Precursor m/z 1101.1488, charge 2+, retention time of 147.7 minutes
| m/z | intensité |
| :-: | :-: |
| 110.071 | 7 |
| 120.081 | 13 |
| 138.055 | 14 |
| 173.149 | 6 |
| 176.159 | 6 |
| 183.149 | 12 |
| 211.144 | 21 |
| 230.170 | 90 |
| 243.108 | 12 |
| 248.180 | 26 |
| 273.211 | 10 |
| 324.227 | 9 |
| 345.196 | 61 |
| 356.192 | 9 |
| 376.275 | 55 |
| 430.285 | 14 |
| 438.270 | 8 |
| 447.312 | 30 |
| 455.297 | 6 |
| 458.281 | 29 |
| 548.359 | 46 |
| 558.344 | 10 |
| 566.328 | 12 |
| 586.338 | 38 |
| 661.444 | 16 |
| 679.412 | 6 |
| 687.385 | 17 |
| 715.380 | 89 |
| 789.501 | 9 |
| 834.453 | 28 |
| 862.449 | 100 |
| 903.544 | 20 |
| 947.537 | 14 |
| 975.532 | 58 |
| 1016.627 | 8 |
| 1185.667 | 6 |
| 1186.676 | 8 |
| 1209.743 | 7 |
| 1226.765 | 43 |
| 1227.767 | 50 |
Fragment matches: 376.275 (y1+ +K[TMT6plex]), 447.312 (y2+ +A), 548.359 (y3+ +T), 661.444 (y4+ +I), 789.501 (y5+ +Q), 903.544 (y6+ +N), 1016.627 (y7+ +I), 1226.765 (y9+ +PL), 345.196 (b1+ +[TMT6plex]-D), 458.281 (b2+ +L), 586.338 (b3+ +Q), 715.380 (b4+ +E), 862.449 (b5+ +F), 975.532 (b6+ +I), 1185.667 (b8+ +PL), 1209.743 (y9-NH3+), 430.285 (a2+), 558.344 (a3+), 687.385 (a4+), 834.453 (a5+), 947.537 (a6+), 183.149 (int IP-CO), 211.144 (int IP), 243.108 (int NQ), 324.227 (int IPL), 356.192 (int INQ), 438.270 (int PLIN), 566.328 (int PLINQ), 679.412 (int PLINQI), 120.081 (Imm-F), 230.170 (intact tag), 1186.676 (b8+ isotope), 1227.767 (y9+ isotope)
Best match: [TMT6plex]-DLQEFIPLINQITAK[TMT6plex] (confident)
Molecular formula: C96[13C]8H171N21[15N]2O28 | Precursor error: -1.9 ppm | Bond coverage: 13 of 14 | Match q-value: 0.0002 | From protein: Exportin-T (Xpot, Q9CRT8) | Position in protein: 739-753 | Species: Mus musculus | Observed mass: 2200.283 Da | Order not shown by the fragments: P7-L8

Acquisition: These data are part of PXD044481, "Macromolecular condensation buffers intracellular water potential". Biological source: Mus musculus. The sample: material: primary lung fibroblasts; tmt channels: control, hypoosmotic, hyperosmotic, low temperature, high temperature (duplicates) mixed in one run. Digestion of the proteins employed trypsin. Acquired on Q Exactive with HCD.